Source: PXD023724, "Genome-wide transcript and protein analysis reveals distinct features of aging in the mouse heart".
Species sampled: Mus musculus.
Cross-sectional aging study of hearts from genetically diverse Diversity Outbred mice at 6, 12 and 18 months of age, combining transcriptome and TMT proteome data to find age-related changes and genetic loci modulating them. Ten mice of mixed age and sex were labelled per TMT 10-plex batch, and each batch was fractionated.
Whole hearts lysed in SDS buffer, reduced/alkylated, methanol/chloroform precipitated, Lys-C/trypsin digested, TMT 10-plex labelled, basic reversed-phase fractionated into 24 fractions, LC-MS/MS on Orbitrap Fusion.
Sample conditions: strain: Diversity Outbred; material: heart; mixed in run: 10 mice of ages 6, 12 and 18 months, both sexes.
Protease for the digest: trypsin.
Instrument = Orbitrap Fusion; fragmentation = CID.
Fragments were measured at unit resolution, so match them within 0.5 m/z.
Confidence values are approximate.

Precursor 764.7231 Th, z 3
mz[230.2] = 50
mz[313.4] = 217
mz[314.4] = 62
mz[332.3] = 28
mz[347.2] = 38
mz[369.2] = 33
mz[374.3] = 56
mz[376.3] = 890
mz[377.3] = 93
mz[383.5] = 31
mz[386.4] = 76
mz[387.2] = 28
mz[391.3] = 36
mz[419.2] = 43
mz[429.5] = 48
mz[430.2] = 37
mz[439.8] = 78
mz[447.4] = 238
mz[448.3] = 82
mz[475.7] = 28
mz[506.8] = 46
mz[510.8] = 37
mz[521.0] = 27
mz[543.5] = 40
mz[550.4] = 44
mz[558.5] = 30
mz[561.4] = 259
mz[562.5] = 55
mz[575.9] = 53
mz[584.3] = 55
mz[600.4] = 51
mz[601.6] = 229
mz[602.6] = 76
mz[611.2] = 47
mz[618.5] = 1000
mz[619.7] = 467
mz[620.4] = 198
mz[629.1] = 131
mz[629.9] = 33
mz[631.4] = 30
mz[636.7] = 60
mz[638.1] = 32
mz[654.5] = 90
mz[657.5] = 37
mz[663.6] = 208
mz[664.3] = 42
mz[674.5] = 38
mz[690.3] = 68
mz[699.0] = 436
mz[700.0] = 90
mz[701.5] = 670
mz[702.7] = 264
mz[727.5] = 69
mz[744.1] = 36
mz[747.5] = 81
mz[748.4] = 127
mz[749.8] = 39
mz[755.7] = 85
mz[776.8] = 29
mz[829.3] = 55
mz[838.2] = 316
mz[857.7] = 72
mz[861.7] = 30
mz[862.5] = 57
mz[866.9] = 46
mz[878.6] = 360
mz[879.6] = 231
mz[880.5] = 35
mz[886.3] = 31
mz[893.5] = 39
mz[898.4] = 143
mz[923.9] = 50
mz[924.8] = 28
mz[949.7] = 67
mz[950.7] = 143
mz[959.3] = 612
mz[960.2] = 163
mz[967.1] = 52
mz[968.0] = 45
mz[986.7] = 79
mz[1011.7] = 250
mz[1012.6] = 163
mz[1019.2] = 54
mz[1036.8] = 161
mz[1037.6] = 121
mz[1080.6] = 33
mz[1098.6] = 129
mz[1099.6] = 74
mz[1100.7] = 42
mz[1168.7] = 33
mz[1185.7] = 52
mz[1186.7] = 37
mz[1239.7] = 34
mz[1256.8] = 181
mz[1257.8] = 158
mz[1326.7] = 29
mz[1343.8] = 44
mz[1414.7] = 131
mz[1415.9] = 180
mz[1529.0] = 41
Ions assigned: 376.3 [y1 +K(+229.16)], 447.4 [y2 +A], 561.4 [y3 +N], 618.5 [y4 +G], 878.6 [y6 +IM(+15.99)], 439.8 [y6++], 1036.8 [y8 +SA], 898.4 [b6], 1011.7 [b7 +L], 1098.6 [b8 +S], 1185.7 [b9 +S], 1256.8 [b10 +A], 629.1 [b10++], 1343.8 [b11 +S], 1414.7 [b12 +A], 838.2 [b14++ +IM(+15.99)], 959.3 [b17++ +GNA], 600.4 [y4-H2O], 1080.6 [b8-H2O], 663.6 [b11-H2O++], 699.0 [b12-H2O++], 755.7 [y13++ or b13-H2O++], 448.3 [y2 isotope], 562.5 [y3 isotope], 879.6 [y6 isotope], 1012.6 [b7 isotope], 1037.6 [y8 isotope], 1099.6 [b8 isotope], 1186.7 [b9 isotope], 1257.8 [b10 isotope]
Interpretation: (+229.16)-FDSFGDLSSASAIM(+15.99)GNAK(+229.16) 0.99
Modifications: a TMT 6/10/11-plex tag on the N-terminus, oxidation on M14 and a TMT 6/10/11-plex tag on K18 | Monoisotopic mass: 2291.1509 Da | Explained intensity: 55% | Cleavages seen: 11 of 17 | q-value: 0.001 | Measured neutral mass: 2291.147 Da | Specificity: one end was not made by the enzyme